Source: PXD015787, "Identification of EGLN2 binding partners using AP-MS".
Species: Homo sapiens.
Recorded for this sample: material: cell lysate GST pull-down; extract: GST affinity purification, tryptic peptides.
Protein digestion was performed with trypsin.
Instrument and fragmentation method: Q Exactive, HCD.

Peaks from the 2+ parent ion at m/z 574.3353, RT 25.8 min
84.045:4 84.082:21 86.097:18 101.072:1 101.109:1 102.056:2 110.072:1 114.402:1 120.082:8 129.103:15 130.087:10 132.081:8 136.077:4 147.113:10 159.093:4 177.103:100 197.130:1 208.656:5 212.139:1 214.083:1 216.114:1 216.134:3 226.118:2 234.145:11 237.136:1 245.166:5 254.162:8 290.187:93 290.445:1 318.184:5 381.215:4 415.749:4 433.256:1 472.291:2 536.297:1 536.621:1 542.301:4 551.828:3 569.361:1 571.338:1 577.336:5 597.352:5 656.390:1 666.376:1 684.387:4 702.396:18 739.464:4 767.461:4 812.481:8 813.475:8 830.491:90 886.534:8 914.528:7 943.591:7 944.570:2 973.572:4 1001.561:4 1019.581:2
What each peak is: 84.082 Imm-K-NH3, 86.097 Imm-L/I, 101.109 Imm-K, 120.082 Imm-F, 129.103 y1-H2O, 130.087 y1-NH3, 147.113 y1, 177.103 a1, 197.130 int. PV, 216.134 y2-H2O, 234.145 y2, 254.162 int. PR, 290.187 a2, 318.184 b2, 381.215 y3, 415.749 y7(2+), 472.291 y8(2+), 571.338 b4, 577.336 y5, 597.352 int. PRPVF, 684.387 int. PRPVFS, 739.464 a6, 767.461 b6, 812.481 y7-H2O, 830.491 y7, 886.534 a7, 914.528 b7, 973.572 a8, 1001.561 b8
Interpretation: [Carbamidomethyl]-FLPRPVFSK (prob. 80%) or none of these (prob. 20%)